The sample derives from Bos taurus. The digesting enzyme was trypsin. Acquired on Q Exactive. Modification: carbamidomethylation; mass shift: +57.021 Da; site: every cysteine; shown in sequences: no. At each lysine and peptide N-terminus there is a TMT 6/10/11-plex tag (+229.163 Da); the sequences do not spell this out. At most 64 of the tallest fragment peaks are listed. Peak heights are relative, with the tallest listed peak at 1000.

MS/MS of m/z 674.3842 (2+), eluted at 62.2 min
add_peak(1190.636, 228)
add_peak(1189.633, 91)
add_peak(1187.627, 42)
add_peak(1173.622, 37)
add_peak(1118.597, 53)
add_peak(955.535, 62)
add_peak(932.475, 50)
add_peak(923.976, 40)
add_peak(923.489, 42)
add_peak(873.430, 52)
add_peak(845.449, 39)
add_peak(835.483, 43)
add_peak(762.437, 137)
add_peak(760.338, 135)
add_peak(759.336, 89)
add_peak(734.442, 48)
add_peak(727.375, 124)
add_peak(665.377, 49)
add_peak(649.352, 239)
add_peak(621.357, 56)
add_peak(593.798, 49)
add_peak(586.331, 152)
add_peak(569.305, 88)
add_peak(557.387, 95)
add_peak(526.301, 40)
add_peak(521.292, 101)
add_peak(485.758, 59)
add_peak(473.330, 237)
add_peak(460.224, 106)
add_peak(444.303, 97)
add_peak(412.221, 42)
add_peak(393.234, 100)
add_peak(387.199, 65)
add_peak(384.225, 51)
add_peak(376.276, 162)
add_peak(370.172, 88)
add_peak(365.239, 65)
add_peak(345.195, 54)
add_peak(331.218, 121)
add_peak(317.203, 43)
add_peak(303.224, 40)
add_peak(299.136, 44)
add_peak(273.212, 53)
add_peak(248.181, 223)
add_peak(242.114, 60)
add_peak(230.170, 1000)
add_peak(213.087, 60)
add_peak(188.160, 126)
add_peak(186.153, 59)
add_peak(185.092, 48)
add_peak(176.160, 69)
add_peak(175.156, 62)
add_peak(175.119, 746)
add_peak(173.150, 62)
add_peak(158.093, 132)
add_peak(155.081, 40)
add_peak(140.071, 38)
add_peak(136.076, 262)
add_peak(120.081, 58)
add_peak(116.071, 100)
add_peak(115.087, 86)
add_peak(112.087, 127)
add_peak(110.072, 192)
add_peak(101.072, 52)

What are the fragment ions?
101.072 Q immonium, 112.087 R-NH3 immonium, 136.076 Y immonium, 158.093 y1-NH3, 175.119 y1, 230.170 intact tag, 242.114 int(PGS), 299.136 int(PGSG), 365.239 a1, 393.234 b1, 412.221 int(PGSGL), 521.292 b2, 569.305 y6-NH3, 586.331 y6, 621.357 a3, 649.352 b3, 665.377 precursor-H2O^2, 734.442 a4, 762.437 b4, 955.535 y9

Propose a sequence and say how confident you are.
1) YQQIPGSGLR: confident

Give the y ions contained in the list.
y1, y6 and y9.

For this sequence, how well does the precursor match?
The calculated m/z is 674.3827, so the error is +2.2 ppm.